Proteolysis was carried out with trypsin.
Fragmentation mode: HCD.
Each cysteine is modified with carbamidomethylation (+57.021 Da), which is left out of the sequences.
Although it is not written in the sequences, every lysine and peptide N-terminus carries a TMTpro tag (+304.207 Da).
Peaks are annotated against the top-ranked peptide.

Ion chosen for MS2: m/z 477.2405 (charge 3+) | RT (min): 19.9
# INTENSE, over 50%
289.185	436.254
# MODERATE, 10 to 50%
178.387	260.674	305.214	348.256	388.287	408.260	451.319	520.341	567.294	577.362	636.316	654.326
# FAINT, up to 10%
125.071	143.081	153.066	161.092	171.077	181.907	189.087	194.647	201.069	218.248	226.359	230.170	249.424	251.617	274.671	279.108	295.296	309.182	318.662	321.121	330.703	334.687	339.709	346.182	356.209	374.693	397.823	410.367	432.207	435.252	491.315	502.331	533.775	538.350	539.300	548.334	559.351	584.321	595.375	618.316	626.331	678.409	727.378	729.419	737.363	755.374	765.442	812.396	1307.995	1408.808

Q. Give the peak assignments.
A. b1 at 436.254, y3-H3PO4 2+ at 289.185, y3-H3PO4 at 577.362, b2 at 567.294, b3-H2O at 636.316, b3 at 654.326, cleaved tag at 305.214, y1 at 451.319, y2-H3PO4 2+ at 260.674, y2-H3PO4 at 520.341, a1 at 408.260, a2 at 539.300, a3 at 626.331, y4-H3PO4 at 678.409, y4-H3PO4 2+ at 339.709, internal ST-H2O at 171.077, b4-H2O at 737.363, y5-H3PO4 at 765.442, b5 at 812.396, internal ST-CO at 161.092, y2 at 618.316, b4 at 755.374, a4 at 727.378, internal ST at 189.087

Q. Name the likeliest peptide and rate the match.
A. MMSTGS[+79.9663]K (99%)

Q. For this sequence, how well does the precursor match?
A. The mass error is -0.5 ppm, as the calculated m/z is 477.2407.

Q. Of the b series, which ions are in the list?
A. b1, b2, b3, b4 and b5.

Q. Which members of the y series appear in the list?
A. y1 and y2.

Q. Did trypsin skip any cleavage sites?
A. None present.